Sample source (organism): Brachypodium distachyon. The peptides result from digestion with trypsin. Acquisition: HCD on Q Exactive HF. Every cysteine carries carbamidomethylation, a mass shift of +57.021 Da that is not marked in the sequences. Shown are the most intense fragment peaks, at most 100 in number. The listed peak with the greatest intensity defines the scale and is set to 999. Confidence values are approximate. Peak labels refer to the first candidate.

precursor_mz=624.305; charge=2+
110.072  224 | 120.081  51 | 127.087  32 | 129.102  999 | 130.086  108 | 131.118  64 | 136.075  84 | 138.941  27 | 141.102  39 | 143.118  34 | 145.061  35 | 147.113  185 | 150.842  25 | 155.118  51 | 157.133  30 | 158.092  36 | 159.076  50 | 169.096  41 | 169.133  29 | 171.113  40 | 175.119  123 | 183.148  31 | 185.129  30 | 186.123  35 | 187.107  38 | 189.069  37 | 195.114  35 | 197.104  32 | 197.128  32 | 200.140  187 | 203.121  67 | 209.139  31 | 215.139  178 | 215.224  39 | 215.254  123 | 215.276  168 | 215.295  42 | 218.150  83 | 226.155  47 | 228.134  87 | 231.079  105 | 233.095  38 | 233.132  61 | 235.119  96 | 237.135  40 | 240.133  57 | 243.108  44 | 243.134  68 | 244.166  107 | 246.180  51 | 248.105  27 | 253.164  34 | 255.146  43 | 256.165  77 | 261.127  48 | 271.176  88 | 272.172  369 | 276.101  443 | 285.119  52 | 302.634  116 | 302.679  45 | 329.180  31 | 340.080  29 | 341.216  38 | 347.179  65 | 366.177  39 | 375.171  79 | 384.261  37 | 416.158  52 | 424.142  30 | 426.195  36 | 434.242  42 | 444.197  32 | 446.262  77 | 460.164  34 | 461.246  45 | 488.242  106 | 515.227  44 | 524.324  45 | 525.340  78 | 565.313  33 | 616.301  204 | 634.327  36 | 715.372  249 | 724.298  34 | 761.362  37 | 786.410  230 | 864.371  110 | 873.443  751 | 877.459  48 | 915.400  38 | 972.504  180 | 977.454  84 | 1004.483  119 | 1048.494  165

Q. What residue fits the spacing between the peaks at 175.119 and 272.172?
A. The separation is 97.053, consistent with proline (P) at residue mass 97.053.

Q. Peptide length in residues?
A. 12 residues in total.

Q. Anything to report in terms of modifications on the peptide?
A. The answer is no.

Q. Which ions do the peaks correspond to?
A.
b2	145.061
y1-NH3	158.092
y1	175.119
a3	248.105
y2-NH3	255.146
y2	272.172
b3	276.101
b4	375.171
y4	488.242
b6-H2O	515.227
y5	616.301
y6	715.372
y7	786.410
y8	873.443
y9	972.504

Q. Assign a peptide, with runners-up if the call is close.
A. SGMVSAVQSEPR (0.99)